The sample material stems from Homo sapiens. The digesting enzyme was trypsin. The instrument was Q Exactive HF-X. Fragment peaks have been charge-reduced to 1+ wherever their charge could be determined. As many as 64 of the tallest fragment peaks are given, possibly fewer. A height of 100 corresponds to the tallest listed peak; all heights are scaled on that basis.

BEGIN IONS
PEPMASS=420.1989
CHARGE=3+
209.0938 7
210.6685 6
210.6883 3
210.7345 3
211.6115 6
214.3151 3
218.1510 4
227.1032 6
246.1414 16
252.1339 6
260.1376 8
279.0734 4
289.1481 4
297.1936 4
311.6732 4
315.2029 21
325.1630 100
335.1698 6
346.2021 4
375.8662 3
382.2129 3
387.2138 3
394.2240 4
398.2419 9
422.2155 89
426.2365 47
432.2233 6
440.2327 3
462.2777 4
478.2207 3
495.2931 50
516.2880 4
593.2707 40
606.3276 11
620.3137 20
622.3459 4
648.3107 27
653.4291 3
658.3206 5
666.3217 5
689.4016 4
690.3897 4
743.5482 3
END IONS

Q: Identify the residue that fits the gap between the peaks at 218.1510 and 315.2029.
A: A gap of 97.0519 fits proline (P), residue mass 97.0528.

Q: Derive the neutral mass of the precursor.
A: 1257.575 Da. Working: subtract the proton mass 1.00728 from the m/z, then multiply by 3.

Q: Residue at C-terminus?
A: Lysine, written K.

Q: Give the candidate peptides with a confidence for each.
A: EGRPPEPT[Phospho]PAK [0.99]

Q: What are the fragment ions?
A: internal PE-H2O (209.0938); b4-H2O^2+ (211.6115); y2 (218.1510); internal PE (227.1032); b5-H2O^2+ (260.1376); internal PT[Phospho] (279.0734); y3-H2O (297.1936); y3 (315.2029); b3-H2O (325.1630); y4-H3PO4 (398.2419); b4-H2O (422.2155); y5-H3PO4 (495.2931); y10-H3PO4^2+ (516.2880); y5 (593.2707); b6-H2O (648.3107); b6 (666.3217)

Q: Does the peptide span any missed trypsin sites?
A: None present.

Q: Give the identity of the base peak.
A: m/z 325.1630 is labelled b3-H2O, which refers to the first 3 residues (EGR), charge 1+ after loss of water.

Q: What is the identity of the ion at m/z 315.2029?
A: The ion observed at m/z 315.2029 is y3. It represents the last 3 residues (PAK), charge 1+.